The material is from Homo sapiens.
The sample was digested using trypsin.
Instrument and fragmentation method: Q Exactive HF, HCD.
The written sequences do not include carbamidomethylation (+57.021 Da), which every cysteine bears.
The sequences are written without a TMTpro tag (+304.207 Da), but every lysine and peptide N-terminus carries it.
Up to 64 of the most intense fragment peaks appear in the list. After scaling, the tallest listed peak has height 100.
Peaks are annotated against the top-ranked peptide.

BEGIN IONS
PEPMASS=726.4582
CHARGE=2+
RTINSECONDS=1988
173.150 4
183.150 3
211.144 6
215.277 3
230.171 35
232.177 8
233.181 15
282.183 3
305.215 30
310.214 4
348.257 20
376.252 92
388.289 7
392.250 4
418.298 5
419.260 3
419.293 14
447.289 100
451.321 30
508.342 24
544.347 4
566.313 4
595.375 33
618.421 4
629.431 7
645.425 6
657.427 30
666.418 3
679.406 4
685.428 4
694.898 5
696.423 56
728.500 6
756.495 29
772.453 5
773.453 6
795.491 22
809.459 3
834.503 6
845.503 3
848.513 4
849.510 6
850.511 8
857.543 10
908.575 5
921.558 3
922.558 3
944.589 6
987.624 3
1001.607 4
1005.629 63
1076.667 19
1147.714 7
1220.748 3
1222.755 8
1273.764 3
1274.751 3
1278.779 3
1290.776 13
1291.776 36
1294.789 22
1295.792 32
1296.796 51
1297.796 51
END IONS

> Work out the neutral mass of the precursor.
The calculation (m/z − 1.00728) × 2 returns 1450.902 Da.

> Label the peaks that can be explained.
451.321 is y1, 508.342 is y2, 595.375 is y3, 696.423 is y4, 795.491 is y5, 908.575 is y6, 1005.629 is y7, 1076.667 is y8, 376.252 is b1, 447.289 is b2, 544.347 is b3, 657.427 is b4, 756.495 is b5, 857.543 is b6, 987.624 is y7-H2O, 348.257 is a1, 419.293 is a2, 629.431 is a4, 728.500 is a5, 183.150 is PL-CO internal, 211.144 is PL internal, 282.183 is APL internal, 310.214 is PLV internal, 305.215 is whole tag

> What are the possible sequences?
{"AAPLVTSGK": "99%"}

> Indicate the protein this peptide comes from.
Ubiquitin-associated protein 2 (UBAP2, Q5T6F2), residues 784 to 792.

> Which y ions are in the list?
y1, y2, y3, y4, y5, y6, y7 and y8.

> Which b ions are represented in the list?
b1, b2, b3, b4, b5 and b6.

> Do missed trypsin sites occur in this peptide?
None were missed.